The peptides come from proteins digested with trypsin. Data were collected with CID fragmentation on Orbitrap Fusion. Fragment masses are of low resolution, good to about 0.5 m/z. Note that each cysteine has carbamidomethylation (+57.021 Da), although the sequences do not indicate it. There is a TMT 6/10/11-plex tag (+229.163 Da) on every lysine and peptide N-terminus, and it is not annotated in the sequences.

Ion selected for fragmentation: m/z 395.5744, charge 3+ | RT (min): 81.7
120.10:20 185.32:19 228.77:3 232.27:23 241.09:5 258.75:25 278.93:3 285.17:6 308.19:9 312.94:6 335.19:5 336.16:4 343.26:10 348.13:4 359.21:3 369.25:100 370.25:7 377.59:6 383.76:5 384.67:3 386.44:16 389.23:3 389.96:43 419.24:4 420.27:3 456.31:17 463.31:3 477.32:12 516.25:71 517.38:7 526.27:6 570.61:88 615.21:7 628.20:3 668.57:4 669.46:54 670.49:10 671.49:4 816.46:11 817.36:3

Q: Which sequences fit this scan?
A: {"LLNVFHGR": "99%"}

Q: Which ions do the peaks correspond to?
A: 120.10 is immonium F; 185.32 is y3²⁺; 232.27 is y2; 258.75 is y4²⁺; 308.19 is y5²⁺; 335.19 is b4²⁺; 343.26 is b1; 369.25 is y3; 370.25 is y3 M+1; 389.96 is precursor-H2O³⁺; 456.31 is b2; 477.32 is b6²⁺; 516.25 is y4; 517.38 is y4 M+1; 615.21 is y5; 669.46 is b4; 670.49 is b4 M+1; 816.46 is b5; 817.36 is b5 M+1

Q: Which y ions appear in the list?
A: y2, y3, y4 and y5.

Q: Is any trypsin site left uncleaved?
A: It has none.